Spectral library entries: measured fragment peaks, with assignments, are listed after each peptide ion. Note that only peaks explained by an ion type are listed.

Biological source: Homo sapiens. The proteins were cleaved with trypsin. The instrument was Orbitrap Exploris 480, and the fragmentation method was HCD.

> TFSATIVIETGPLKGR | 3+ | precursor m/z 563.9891
  120.08:41 [F immonium]
  159.08:7 [SA internal]
  175.12:16 [y_1]
  185.16:31 [IV-CO internal]
  187.14:11 [TI-CO internal]
  213.16:13 [IV internal]
  215.14:14 [TI internal]
  221.13:100 [a_2]
  242.11:13 [SAT-H2O internal]
  249.12:18 [b_2]
  260.12:15 [SAT internal]
  268.17:6 [GPL internal]
  373.21:9 [SATI internal]
  485.79:7 [y_9++]
  535.32:10 [y_10++]
  570.37:8 [y_5]
  627.39:18 [y_6]
  642.39:6 [y_12++]
  721.42:7 [y_14++]
  728.44:25 [y_7]
  857.49:34 [y_8]
  970.57:39 [y_9]
  1069.64:27 [y_10]
Estimated confidence: 99%

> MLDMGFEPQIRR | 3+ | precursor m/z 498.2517
  120.08:24 [F immonium]
  175.12:32 [y_1]
  177.10:8 [GF-CO internal]
  205.10:8 [GF internal]
  217.14:91 [a_2]
  245.13:14 [b_2]
  304.10:12 [DMG internal]
  326.70:9 [y_5-NH3++]
  335.21:44 [y_5++]
  360.16:12 [b_3]
  501.78:34 [y_8++]
  567.30:100 [y_9++]
  624.81:88 [y_10++]
  652.39:31 [y_5-NH3]
  669.42:14 [y_5]
  681.35:34 [y_11++]
  781.43:9 [y_6-NH3]
  985.53:11 [y_8-NH3]
Estimated confidence: 99%